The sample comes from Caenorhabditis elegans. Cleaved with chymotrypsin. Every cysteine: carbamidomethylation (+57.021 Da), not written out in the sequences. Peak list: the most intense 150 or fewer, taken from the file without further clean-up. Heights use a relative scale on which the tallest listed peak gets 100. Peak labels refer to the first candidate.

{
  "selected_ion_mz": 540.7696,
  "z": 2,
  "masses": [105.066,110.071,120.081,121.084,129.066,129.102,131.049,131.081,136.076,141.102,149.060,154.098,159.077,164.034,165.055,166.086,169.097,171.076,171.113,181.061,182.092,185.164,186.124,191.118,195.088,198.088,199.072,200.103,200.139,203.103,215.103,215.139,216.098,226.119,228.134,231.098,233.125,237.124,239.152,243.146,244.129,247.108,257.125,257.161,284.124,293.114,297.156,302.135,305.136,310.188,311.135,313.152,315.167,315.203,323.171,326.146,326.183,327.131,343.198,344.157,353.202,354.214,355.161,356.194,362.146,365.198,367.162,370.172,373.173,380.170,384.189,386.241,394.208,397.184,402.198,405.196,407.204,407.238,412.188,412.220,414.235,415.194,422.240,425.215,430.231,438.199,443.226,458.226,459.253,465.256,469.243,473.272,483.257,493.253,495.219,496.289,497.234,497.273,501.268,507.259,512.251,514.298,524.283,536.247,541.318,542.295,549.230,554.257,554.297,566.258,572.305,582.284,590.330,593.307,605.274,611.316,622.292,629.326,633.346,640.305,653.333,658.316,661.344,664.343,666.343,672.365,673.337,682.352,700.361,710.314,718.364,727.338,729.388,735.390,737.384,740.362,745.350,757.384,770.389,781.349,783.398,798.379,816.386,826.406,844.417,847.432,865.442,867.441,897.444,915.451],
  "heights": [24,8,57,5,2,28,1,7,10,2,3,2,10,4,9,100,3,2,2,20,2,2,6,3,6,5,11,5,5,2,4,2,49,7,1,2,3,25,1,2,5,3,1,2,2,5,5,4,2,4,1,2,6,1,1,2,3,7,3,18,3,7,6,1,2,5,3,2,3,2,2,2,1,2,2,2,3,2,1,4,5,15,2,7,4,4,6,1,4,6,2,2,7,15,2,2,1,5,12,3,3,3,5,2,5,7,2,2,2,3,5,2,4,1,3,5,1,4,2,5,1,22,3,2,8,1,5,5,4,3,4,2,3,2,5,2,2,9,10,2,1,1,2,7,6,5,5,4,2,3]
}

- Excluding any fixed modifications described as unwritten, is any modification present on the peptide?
  No, nothing to report.

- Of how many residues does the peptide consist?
  Peptide length = 10 residues.

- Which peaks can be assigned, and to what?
  y1 +F: 166.086
y2 +A: 237.124
y6: 666.343
y7 +A: 737.384
y8 +Q: 865.442
b2 +SQ: 216.098
b3 +Q: 344.157
b4 +A: 415.194
b6 +KD: 658.316
b7 +V: 757.384
b8 +S: 844.417
b9 +A: 915.451
b9++: 458.226
y8-H2O: 847.432
b2-H2O: 198.088
b2-NH3: 199.072
b3-H2O: 326.146
b3-NH3: 327.131
b4-H2O: 397.184
b6-H2O: 640.305
b7-NH3: 740.362
b8-H2O: 826.406
b9-H2O: 897.444
a7: 729.388
int SA-CO: 131.081
int SA: 159.077
int QA: 200.103
int AK: 200.139
int DV: 215.103
int KD: 244.129
int QQ: 257.125
int DVS-H2O: 284.124
int DVS: 302.135
int AKD: 315.167
int KDV: 343.198
int DVSA: 373.173
int AKDV: 414.235
int KDVS: 430.231
int QAKD: 443.226
immonium F: 120.081
immonium F iso1: 121.084

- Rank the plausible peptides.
  SQQAKDVSAF
Assignment confidence: confident

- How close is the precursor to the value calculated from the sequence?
  The calculated m/z is 540.7696, so the error is -0.1 ppm.

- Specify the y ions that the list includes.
  y1, y2, y6, y7 and y8.

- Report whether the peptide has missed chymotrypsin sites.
  Missed sites: 0.